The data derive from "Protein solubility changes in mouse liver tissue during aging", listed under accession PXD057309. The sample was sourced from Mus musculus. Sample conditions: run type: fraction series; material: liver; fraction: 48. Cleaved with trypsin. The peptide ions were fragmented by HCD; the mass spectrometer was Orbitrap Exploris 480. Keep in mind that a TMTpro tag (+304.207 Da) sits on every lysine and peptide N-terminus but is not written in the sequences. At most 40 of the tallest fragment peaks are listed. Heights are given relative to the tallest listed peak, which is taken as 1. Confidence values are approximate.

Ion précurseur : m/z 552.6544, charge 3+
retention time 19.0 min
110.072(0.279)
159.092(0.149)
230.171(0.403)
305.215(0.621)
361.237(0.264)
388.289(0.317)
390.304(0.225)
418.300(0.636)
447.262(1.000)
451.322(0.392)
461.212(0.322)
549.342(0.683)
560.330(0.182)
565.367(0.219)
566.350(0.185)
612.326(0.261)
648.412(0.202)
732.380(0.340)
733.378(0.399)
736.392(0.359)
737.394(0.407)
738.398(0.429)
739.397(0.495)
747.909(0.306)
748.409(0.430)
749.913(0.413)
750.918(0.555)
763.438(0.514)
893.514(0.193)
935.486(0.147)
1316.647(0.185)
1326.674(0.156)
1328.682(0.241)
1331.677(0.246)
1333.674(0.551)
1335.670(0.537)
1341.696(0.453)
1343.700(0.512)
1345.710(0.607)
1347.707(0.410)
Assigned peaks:
* 305.215 = tag ion
* 361.237 = y3^2
* 390.304 = a1
* 418.300 = b1
* 447.262 = y5^2
* 451.322 = y1
* 549.342 = b2
* 565.367 = y2
* 648.412 = b3
* 763.438 = b4
* 893.514 = y5
* 935.486 = b6
Putative IDs:
#1 LMVDGDRNK (confident)
Precursor error: +5.5 ppm
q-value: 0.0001
Protein's organism: Mus musculus
Precursor neutral mass: 1654.941 Da